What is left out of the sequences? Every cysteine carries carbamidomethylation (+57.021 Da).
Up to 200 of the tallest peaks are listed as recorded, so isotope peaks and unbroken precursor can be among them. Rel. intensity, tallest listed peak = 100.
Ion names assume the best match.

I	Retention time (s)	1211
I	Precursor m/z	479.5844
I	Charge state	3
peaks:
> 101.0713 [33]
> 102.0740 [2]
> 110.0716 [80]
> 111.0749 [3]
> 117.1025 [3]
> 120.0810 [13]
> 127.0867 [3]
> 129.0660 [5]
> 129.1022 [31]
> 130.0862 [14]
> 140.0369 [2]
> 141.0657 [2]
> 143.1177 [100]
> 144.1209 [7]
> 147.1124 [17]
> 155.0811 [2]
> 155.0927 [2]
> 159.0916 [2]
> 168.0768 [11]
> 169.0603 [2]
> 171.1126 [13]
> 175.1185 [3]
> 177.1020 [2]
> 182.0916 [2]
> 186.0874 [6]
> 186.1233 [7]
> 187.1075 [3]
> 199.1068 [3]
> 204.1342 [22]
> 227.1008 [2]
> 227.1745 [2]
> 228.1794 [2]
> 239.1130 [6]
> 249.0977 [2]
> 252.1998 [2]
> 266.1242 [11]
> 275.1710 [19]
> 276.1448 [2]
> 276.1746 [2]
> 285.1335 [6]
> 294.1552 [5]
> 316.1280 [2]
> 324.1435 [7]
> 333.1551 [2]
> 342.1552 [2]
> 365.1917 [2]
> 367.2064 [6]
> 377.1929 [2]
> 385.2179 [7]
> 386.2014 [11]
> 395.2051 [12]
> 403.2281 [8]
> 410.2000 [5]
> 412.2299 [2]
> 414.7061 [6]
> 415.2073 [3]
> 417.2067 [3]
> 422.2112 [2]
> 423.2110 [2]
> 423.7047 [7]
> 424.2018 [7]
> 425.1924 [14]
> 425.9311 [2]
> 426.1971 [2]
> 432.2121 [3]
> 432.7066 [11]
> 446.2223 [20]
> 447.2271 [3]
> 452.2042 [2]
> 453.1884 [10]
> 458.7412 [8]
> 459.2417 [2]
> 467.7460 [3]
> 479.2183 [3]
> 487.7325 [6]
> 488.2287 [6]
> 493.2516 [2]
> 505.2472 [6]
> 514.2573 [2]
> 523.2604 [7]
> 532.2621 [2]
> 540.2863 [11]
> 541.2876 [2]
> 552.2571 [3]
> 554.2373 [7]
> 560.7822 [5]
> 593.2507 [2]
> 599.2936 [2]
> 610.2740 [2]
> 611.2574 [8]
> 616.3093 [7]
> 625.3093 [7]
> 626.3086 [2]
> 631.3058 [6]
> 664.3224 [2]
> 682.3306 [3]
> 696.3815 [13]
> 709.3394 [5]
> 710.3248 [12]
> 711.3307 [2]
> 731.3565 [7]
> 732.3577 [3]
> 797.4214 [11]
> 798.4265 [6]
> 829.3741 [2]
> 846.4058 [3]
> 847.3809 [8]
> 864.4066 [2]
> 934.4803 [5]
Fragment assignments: 147.11 [y(1)], 204.13 [y(2)], 275.17 [y(3)], 403.23 [y(4)], 540.29 [y(5)], 696.38 [y(7)], 797.42 [y(8)], 934.48 [y(9)], 467.75 [y(9)²⁺], 171.11 [b(2)], 129.10 [y(1)-H2O], 130.09 [y(1)-NH3], 186.12 [y(2)-H2O], 187.11 [y(2)-NH3], 385.22 [y(4)-H2O], 386.20 [y(4)-NH3], 523.26 [y(5)-NH3], 458.74 [y(9)-H2O²⁺], 560.78 [y(11)-H2O²⁺], 625.31 [y(12)-NH3²⁺], 143.12 [a(2)], 129.07 [internal-AG], 186.09 [internal-QG], 239.11 [internal-HT], 266.12 [internal-HQ], 285.13 [internal-FH], 294.16 [internal-GVH], 333.16 [internal-QGF], 342.16 [internal-GFH], 365.19 [internal-VHQ], 395.21 [internal-HTGV], 422.21 [internal-GVHQ], 101.07 [imm Q], 110.07 [imm H], 120.08 [imm F], 102.07 [imm Q iso1], 111.07 [imm H iso1], 144.12 [a(2) iso1], 276.17 [y(3) iso1], 459.24 [y(9)-H2O²⁺ iso1], 541.29 [y(5) iso1], 798.43 [y(8) iso1]
Top hit: AVQGFHTGVHQAGK
Match confidence: firm
Mods: none | Explained intensity: 65% | Backbone bonds with an ion: 9 of 13 | Protein: Suprabasin (SBSN, Q6UWP8) | Protein positions: 476-489 | Taxon: Homo sapiens | Observed mass: 1435.731 Da | Residues whose order the peaks leave open: A1-V2, Q3-F5, G8-V9

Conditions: Species of origin: Homo sapiens. Recorded for this sample: material: skin, forearm (sun-exposed). The protease here was trypsin. Instrument of acquisition: LTQ Orbitrap Velos.